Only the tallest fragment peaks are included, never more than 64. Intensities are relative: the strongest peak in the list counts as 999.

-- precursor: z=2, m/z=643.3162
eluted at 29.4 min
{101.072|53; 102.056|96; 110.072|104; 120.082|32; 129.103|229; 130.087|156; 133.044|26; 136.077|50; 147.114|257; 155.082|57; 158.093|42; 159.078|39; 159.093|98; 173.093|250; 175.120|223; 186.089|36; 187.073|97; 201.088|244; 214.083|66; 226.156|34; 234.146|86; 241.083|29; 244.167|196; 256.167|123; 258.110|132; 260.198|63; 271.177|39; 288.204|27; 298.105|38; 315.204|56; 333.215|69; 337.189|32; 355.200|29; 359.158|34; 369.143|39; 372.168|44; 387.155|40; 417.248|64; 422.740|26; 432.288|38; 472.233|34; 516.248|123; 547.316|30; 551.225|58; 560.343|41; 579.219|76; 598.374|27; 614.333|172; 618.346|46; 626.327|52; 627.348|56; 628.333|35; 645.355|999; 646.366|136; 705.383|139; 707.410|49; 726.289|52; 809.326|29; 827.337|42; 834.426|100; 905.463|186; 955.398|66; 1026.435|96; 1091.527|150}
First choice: (pyro)-QENSHFTQAIK - 0.99
Modified residues: cyclisation to pyroglutamate on the N-terminus | Calculated monoisotopic mass: 1284.6099 Da | Mass error: +6.2 ppm | Matched intensity: 25% | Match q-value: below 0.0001 | Protein: Transmembrane protein (CAALFM_C500100CA, A0A1D8PMU2) | Taxon: Candida albicans
Peak assignments: 101.072 = imm. Q, 102.056 = imm. E, 110.072 = imm. H, 120.082 = imm. F, 129.103 = y1-H2O, 130.087 = y1-NH3, 147.114 = y1, 241.083 = b2, 260.198 = y2, 422.740 = y7++, 551.225 = a5, 560.343 = y5, 579.219 = b5, 707.410 = y6, 726.289 = b6, 809.326 = b7-H2O, 827.337 = b7, 955.398 = b8, 1026.435 = b9

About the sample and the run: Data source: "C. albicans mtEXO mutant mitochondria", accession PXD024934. Sample origin: Candida albicans. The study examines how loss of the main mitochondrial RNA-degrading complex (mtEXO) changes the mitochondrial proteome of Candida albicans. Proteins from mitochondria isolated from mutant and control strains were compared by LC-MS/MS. Recorded for this sample: material: isolated mitochondria; extract: FASP trypsin digest. Cleaved with trypsin. Spectra were acquired by HCD fragmentation; the instrument was LTQ Orbitrap Elite.